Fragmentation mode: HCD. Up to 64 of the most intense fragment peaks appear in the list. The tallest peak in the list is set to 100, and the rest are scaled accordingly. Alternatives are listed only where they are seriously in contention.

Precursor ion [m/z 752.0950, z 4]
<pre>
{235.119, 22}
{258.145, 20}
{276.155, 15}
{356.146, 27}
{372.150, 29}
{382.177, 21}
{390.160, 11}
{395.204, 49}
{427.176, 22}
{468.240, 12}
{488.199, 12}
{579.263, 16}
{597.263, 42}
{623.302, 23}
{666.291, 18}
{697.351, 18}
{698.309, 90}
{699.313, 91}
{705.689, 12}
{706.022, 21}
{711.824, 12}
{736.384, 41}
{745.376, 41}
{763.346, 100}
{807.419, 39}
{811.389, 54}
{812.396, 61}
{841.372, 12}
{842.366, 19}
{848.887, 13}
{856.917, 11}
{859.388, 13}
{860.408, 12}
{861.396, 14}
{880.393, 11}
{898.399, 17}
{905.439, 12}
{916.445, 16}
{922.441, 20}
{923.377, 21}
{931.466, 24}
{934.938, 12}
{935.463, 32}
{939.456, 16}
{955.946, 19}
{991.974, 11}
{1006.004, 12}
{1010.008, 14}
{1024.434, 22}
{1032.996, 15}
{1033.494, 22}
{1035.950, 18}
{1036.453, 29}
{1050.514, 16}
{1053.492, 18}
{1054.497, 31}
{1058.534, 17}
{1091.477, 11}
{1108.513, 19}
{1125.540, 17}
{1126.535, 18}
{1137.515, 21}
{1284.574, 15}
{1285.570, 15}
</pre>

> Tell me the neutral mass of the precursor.
In daltons, 3004.351, from (m/z − 1.00728) × 4.

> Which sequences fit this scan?
MASHPVLAQC[Carbamidomethyl]DVFQHFLTC[Carbamidomethyl]PSSTDEK, secure, 99%

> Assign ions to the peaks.
int(HP) (235.119), y(2)-H2O (258.145), y(2) (276.155), y(7)(2+) (382.177), b(8)-H2O(2+) (395.204), b(4) (427.176), b(9)(2+) (468.240), int(PSSTD) (488.199), y(5) (579.263), b(11)-NH3(2+) (597.263), b(6) (623.302), y(6) (666.291), b(7) (736.384), y(7) (763.346), b(8) (807.419), y(14)(2+) (848.887), y(22)(3+) (860.408), b(15)(2+) (861.396), y(8) (923.377), b(16)(2+) (934.938), b(9) (935.463), y(16)(2+) (955.946), y(9) (1024.434), b(18)-H2O(2+) (1032.996), b(18)-NH3(2+) (1033.494), y(17)(2+) (1035.950), y(17)(2+) isotope (1036.453), y(18)-NH3(2+) (1091.477), y(10) (1137.515), y(11) (1284.574), y(11) isotope (1285.570)

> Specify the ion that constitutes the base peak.
That peak, m/z 763.346, is y(7): the last 7 residues (PSSTDEK), charge 1+.

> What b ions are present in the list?
b4, b6, b7, b8, b9, b15 and b16.

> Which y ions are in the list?
y2, y5, y6, y7, y8, y9, y10, y11, y14, y16, y17 and y22.

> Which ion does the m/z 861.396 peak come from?
m/z 861.396: b(15)(2+), the first 15 residues (MASHPVLAQCDVFQH), charge 2+.